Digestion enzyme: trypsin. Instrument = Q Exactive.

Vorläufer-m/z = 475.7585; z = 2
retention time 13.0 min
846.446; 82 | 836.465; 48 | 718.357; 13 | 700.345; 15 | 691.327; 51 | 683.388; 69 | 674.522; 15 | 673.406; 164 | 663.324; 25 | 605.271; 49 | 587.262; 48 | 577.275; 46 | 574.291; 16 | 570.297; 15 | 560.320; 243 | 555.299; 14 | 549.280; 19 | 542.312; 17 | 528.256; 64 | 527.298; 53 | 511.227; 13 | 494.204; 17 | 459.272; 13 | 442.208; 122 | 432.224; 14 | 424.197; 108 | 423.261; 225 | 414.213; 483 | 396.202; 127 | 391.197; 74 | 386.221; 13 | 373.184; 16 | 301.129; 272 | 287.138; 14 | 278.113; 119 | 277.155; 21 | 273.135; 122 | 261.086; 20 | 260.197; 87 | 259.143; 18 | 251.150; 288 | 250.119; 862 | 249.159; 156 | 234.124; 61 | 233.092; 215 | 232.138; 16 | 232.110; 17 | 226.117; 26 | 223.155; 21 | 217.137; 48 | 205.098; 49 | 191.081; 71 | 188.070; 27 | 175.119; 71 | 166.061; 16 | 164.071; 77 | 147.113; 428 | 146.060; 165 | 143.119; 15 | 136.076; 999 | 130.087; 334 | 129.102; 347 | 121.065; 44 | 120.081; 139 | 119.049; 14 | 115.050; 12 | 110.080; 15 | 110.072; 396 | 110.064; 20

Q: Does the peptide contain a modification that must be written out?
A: No, there is none to report.

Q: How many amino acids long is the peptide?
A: Peptide length = 7 residues.

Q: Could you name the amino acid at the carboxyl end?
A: Lysine, i.e. K.

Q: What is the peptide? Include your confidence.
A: NYLHYIK
Confidence: 99%

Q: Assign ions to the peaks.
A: 136.076 immonium Y | 250.119 a2+ | 414.213 YLH internal | 147.113 y1+ | 110.072 immonium H | 129.102 y1-H2O+ | 130.087 y1-NH3+ | 251.150 LH internal | 301.129 HY internal | 560.320 y4+ | 423.261 y3+ | 673.406 y5+ | 249.159 YL-CO internal | 273.135 HY-CO internal | 278.113 b2+ | 260.197 y2+ | 391.197 b3+ | 528.256 b4+ | 527.298 LHYI internal | 691.327 b5+ | 836.465 y6+ | 577.275 YLHY internal | 663.324 a5+ | 223.155 LH-CO internal | 277.155 YL internal | 261.086 b2-NH3+ | 542.312 y4-H2O+ | 373.184 b3-H2O+ | 511.227 b4-NH3+

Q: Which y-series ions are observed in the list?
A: y1, y2, y3, y4, y5 and y6.

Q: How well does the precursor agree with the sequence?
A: Calc. m/z 475.7584, error +0.3 ppm.

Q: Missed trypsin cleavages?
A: The peptide contains none.